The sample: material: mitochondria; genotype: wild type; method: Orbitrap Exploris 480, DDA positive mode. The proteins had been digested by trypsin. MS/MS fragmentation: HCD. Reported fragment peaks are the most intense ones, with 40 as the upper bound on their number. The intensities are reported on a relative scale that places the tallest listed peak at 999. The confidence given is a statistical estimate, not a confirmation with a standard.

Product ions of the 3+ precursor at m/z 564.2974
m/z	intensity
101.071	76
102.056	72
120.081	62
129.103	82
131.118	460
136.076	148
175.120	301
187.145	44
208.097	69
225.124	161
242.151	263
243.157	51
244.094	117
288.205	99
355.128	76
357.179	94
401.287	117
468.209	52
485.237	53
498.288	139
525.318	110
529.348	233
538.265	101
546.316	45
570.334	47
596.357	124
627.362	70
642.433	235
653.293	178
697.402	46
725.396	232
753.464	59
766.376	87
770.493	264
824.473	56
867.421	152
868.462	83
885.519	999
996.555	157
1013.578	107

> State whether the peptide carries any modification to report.
No, nothing to report.

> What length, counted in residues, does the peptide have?
Its length is 15 residues.

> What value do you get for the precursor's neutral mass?
The value is 1689.870 Da, the product of (m/z − 1.00728) and 3.

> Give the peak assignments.
175.120 is y1 +R | 538.265 is y4 +AYE | 653.293 is y5 +D | 766.376 is y6 +L | 867.421 is y7 +T | 525.318 is b5 | 596.357 is b6 +A | 725.396 is b7 +E | 824.473 is b8 +V | 697.402 is a7 | 102.056 is E immonium | 136.076 is Y immonium

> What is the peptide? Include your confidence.
1. RSPALAEVTLDAYER 99%
Likely interfering peptide: LQDQLQLIR/2 at m/z 563.83, with 242.151 is b2 | 288.205 is y2 | 357.179 is b3 | 401.287 is y3 | 485.237 is b4 | 529.348 is y4 | 642.433 is y5 | 770.493 is y6 | 885.519 is y7 | 1013.578 is y8